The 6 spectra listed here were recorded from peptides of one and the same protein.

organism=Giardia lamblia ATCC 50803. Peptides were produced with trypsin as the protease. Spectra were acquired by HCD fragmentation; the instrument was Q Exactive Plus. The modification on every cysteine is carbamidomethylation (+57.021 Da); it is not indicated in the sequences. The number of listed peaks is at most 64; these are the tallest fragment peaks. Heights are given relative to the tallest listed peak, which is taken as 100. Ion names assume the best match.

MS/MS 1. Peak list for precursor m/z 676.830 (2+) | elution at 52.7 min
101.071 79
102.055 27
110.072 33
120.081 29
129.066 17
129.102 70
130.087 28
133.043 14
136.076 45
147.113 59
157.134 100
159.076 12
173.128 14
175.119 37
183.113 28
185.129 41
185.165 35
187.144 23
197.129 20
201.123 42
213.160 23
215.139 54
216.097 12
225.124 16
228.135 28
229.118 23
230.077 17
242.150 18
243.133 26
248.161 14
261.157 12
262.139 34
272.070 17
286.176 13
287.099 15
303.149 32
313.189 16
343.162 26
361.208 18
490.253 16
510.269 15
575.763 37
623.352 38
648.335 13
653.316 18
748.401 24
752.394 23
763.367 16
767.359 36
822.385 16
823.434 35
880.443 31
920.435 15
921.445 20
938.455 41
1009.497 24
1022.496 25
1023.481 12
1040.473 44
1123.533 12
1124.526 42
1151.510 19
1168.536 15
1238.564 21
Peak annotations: [(101.071, "Imm-Q"), (102.055, "Imm-E"), (129.102, "y1-H2O"), (130.087, "y1-NH3"), (133.043, "Imm-C(cam)"), (136.076, "Imm-Y"), (147.113, "y1"), (157.134, "a2"), (185.129, "b2"), (262.139, "y2"), (313.189, "b3"), (361.208, "y3"), (490.253, "y4"), (575.763, "y9-H2O^2"), (653.316, "y5"), (767.359, "y6"), (880.443, "y7"), (1040.473, "y8"), (1151.510, "y9-NH3"), (1168.536, "y9")]
First choice: ALQCLNYEVDK
Confidence in the match: near certain, 99%
Not ruled out: none found

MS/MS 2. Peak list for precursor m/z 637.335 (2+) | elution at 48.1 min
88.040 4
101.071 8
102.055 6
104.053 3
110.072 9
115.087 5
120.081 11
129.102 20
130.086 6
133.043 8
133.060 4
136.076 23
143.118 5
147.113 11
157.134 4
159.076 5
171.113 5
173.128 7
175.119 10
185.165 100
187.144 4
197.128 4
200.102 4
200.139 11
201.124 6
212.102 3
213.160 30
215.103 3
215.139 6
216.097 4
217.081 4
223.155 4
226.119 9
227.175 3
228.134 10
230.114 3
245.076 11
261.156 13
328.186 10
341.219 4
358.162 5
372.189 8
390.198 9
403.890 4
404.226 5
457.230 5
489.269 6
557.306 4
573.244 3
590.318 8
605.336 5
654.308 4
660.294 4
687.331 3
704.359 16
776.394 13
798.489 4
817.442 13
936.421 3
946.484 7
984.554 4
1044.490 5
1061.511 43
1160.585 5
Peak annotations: [(88.040, "Imm-D"), (102.055, "Imm-E"), (129.102, "y1-H2O"), (130.086, "y1-NH3"), (147.113, "y1"), (173.128, "TV-CO internal"), (185.165, "a2"), (200.139, "LN-CO internal"), (201.124, "TV internal"), (213.160, "b2"), (215.103, "VD internal"), (216.097, "NT internal"), (217.081, "DE-CO internal"), (228.134, "LN internal"), (245.076, "DE internal"), (261.156, "y2"), (328.186, "b3"), (358.162, "DEL internal"), (372.189, "y3-H2O"), (390.198, "y3"), (457.230, "b4"), (489.269, "y4"), (590.318, "y5"), (687.331, "y6-NH3"), (704.359, "y6"), (817.442, "y7"), (946.484, "y8"), (1044.490, "y9-NH3"), (1061.511, "y9"), (1160.585, "y10")]
First choice: LVDELNTVENK
Confidence in the match: near certain, 99%
Not ruled out: none found

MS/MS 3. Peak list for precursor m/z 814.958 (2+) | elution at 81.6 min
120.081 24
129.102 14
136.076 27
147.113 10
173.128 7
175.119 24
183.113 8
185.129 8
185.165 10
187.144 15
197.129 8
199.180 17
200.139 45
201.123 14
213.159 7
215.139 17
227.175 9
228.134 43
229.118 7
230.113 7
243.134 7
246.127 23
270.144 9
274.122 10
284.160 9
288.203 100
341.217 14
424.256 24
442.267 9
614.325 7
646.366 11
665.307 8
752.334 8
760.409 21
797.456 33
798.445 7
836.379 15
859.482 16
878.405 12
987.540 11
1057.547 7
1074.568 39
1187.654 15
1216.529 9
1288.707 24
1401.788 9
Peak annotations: [(120.081, "Imm-F"), (173.128, "IS-CO internal"), (175.119, "y1"), (183.113, "IS-H2O internal"), (187.144, "LT-CO internal"), (197.129, "LT-H2O internal"), (199.180, "IL-CO internal"), (200.139, "a2"), (201.123, "IS internal"), (215.139, "LT internal"), (227.175, "IL internal"), (228.134, "b2"), (341.217, "b3"), (424.256, "b4-H2O"), (442.267, "b4"), (646.366, "y6"), (760.409, "y7"), (859.482, "y8"), (987.540, "y9"), (1057.547, "y10-NH3"), (1074.568, "y10"), (1187.654, "y11"), (1288.707, "y12"), (1401.788, "y13")]
First choice: NILTISQVNGPAFVR
Confidence in the match: near certain, 99%
Not ruled out: none found

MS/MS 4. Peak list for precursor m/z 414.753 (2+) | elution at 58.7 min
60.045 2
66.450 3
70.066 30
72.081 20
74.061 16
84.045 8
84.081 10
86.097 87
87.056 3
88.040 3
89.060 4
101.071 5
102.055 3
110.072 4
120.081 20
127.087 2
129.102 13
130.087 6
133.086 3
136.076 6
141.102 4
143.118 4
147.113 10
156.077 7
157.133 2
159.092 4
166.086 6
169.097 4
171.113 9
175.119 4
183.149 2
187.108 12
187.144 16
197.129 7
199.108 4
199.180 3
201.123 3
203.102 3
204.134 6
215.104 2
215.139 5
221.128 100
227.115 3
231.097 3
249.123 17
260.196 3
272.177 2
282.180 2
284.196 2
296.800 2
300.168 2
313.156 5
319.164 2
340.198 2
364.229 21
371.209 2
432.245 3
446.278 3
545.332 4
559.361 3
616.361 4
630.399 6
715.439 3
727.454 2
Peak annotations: [(70.066, "Imm-P"), (74.061, "a1"), (84.081, "Imm-K-NH3"), (86.097, "Imm-L/I"), (129.102, "y1-H2O"), (130.087, "y1-NH3"), (147.113, "y1"), (159.092, "Imm-W"), (171.113, "a2"), (199.108, "b2"), (260.196, "y2"), (282.180, "PAL internal"), (364.229, "y6^2"), (371.209, "ALW internal"), (446.278, "y3"), (559.361, "y4"), (630.399, "y5"), (727.454, "y6")]
First choice: TPALWLK
Confidence in the match: near certain, 99%
Not ruled out: none found
Probably co-isolated: LGILLDGK, 2+, precursor 414.76. Ions: y2 204.134, b3 284.196, y4 432.245, y5 545.332, y7 715.439

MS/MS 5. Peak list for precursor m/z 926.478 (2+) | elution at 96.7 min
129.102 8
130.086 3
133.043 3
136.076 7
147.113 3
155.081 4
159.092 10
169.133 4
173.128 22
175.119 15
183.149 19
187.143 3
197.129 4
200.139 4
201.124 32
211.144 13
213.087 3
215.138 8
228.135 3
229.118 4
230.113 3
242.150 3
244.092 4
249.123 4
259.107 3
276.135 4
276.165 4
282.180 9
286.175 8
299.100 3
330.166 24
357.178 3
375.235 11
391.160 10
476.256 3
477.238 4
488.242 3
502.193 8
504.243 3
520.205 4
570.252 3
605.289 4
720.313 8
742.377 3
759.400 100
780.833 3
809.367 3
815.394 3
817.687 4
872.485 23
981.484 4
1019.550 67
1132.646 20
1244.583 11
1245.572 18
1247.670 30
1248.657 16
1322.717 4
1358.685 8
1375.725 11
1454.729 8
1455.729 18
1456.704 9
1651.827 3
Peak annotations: [(173.128, "a2"), (175.119, "y1"), (183.149, "IP-CO internal"), (201.124, "b2"), (211.144, "IP internal"), (229.118, "VE internal"), (244.092, "QD internal"), (276.135, "FQ internal"), (330.166, "b3"), (357.178, "QDI internal"), (375.235, "y3"), (391.160, "FQD internal"), (477.238, "b4"), (504.243, "VEFQ internal"), (520.205, "EFQD internal"), (605.289, "b5"), (720.313, "b6"), (742.377, "y7-NH3"), (759.400, "y7"), (815.394, "b7-H2O"), (872.485, "y8"), (1019.550, "y9"), (1132.646, "y10"), (1247.670, "y11"), (1358.685, "y12-NH3"), (1375.725, "y12"), (1651.827, "y14")]
First choice: TVEFQDIFIPTADTVR
Confidence in the match: near certain, 99%
Not ruled out: none found

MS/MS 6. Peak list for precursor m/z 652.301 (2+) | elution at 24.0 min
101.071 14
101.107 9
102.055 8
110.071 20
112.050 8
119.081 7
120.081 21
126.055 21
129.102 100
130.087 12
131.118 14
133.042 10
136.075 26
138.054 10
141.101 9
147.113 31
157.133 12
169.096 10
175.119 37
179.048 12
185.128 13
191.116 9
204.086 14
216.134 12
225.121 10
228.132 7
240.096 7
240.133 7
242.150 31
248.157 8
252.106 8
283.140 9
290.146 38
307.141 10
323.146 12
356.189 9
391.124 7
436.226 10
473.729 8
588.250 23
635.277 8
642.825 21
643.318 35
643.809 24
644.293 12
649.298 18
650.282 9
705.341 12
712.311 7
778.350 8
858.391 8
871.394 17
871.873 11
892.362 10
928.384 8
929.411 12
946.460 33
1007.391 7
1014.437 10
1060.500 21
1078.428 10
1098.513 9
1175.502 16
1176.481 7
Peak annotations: [(101.107, "a1"), (102.055, "Imm-E"), (120.081, "Imm-F"), (175.119, "y1"), (290.146, "y2"), (588.250, "y10^2"), (649.298, "y5"), (778.350, "y6"), (892.362, "y7"), (1007.391, "y8"), (1014.437, "b9"), (1078.428, "y9"), (1175.502, "y10")]
First choice: KPADNEPFDDR
Confidence in the match: near certain, 99%
Not ruled out: none found

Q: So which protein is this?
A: IAD-4 Dynein heavy chain (GL50803_0040496, A8BEM5, Giardia intestinalis).